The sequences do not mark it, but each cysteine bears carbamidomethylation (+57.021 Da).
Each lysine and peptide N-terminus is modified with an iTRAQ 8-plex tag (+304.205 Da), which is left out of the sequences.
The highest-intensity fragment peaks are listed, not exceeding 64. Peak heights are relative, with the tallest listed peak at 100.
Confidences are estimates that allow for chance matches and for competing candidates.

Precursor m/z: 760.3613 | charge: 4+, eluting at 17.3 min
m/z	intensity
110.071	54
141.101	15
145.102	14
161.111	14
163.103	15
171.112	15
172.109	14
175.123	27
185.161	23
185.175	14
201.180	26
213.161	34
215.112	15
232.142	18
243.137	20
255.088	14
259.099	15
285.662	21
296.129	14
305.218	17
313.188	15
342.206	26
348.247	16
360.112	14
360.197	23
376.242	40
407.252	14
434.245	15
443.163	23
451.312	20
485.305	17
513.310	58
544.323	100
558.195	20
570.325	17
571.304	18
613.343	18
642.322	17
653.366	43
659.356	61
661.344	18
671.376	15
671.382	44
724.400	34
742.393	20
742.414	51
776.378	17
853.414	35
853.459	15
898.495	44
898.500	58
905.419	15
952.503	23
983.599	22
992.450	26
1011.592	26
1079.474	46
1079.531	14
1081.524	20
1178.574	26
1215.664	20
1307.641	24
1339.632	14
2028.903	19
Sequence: AHGTAVGLPTEDDMGNSEVGHN(deam)ALGAGR
Est. probability: 99%
Next best: -
PTMs: deamidation on N22
Chemical formula: C118[13C]7H200N39[15N]O46S
Precursor error: -10.0 ppm
Explained intensity: 49%
Cleavages seen: 15 of 27
Residues the ladder does not order: V6-G7, P9-M14, G15-S17, G20-H21, A23-L24, G25-A26, G27-R28
Assigned peaks: y6 = 544.32, y7 = 659.36, b7 = 898.50, b2 = 513.31, H immonium = 110.07, b5 = 742.41, b4-H2O = 653.37, b1 = 376.24, y9 = 853.41, b5-H2O = 724.40, b8 = 1011.59, y4 = 360.20, y10 = 952.50, a8 = 983.60, y11 = 1081.52, y2 = 232.14, a2 = 485.31, b3 = 570.33, y7-NH3 = 642.32, y2-NH3 = 215.11, int. AV = 171.11, int. ALGA = 313.19, b4 = 671.38, y14 = 1339.63

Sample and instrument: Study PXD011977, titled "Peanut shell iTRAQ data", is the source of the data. Origin (species): Arachis hypogaea. Recorded for this sample: run type: fraction series; material: shell; extract: high-pH reversed-phase peptide fraction; itraq channels: mixed treatment conditions. Peptides were produced with trypsin as the protease. For these measurements the instrument was TripleTOF 5600.